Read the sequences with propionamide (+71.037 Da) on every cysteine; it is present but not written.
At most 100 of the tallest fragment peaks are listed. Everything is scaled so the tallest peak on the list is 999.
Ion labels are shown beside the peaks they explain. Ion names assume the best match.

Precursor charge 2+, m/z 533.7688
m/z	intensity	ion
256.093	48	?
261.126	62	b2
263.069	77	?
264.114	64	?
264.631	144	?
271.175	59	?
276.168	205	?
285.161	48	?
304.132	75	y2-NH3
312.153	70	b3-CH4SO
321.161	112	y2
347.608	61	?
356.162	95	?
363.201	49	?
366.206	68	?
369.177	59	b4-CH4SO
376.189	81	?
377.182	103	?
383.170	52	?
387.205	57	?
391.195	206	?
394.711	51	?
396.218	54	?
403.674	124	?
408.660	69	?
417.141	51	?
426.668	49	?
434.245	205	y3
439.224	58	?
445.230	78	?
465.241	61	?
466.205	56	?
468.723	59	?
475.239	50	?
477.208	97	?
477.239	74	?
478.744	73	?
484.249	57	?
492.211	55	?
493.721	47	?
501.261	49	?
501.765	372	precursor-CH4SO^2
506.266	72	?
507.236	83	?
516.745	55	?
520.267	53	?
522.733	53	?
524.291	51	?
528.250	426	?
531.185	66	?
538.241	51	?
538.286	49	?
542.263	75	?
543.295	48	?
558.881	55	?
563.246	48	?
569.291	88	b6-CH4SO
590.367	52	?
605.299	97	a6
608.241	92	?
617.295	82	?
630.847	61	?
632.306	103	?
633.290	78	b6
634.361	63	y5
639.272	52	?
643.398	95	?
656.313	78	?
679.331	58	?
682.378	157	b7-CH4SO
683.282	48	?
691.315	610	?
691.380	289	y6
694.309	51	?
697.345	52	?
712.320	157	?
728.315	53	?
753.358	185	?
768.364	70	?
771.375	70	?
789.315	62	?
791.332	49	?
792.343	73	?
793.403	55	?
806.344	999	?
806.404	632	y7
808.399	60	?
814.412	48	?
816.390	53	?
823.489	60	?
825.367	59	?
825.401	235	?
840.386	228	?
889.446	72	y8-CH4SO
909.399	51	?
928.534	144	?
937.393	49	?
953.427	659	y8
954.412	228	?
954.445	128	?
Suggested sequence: LM(ox)DGTVLCK (firm, 99%)
PTMs: oxidation on M2 | Molecular formula: C44H79N11O15S2 | Theoretical neutral mass: 1065.5199 Da | Intensity explained: 27% | Cleavages seen: 6 of 8 | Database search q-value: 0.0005 | Source protein: Transgelin-3 (TAGLN3, Q9UI15) | Measured neutral mass: 1065.523 Da

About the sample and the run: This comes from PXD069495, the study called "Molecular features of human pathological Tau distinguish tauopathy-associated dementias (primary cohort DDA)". This sample is of Homo sapiens origin. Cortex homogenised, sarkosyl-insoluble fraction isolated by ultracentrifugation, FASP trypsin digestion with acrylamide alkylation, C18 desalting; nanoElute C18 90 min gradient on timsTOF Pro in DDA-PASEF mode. Sample conditions: material: cerebral cortex; clinical group: chronic traumatic encephalopathy; extract: sarkosyl-insoluble fraction. Peptides were produced with trypsin as the protease. Analysis was carried out on timsTOF Pro.